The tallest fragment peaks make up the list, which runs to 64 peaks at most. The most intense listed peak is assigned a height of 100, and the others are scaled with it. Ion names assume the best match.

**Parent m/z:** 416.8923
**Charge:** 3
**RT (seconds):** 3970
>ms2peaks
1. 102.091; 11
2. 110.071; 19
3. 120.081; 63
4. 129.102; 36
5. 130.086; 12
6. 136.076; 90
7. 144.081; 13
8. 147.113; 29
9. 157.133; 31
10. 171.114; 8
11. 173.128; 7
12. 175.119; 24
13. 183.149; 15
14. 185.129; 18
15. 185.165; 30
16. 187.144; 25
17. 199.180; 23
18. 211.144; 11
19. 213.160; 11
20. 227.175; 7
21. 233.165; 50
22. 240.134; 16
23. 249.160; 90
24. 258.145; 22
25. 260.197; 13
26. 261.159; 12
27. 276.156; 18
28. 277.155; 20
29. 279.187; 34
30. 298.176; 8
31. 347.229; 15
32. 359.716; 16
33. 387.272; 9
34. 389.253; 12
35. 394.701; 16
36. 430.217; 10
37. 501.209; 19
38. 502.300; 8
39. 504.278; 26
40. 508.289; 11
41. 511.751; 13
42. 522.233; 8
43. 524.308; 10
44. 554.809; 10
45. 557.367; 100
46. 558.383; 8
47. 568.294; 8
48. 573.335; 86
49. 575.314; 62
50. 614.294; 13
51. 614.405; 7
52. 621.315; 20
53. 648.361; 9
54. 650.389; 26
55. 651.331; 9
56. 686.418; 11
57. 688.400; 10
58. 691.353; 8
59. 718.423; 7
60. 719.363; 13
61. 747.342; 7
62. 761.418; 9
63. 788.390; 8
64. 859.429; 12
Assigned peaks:
- y1, 147.113
- y2, 276.156
- y5, 651.331
- y6, 788.390
- y6++, 394.701
- y7, 859.429
- y7++, 430.217
- y8++, 511.751
- y9++, 568.294
- b2, 227.175
- y1-H2O, 129.102
- y1-NH3, 130.086
- y2-H2O, 258.145
- a2, 199.180
- imm H, 110.071
- imm F, 120.081
- imm Y, 136.076
First choice: ILYAHLFDEK
Confidence: firm
Competing matches: none
Modified residues: none
Formula: C60H89N13O16
Precursor error: +0.0 ppm
Matched intensity: 29%
Order taken from the database: L6-D8

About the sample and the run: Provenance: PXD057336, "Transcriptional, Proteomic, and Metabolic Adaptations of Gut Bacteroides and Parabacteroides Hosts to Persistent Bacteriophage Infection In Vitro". Digestion of the proteins employed trypsin. How were the spectra acquired? On Orbitrap Exploris 480, using HCD.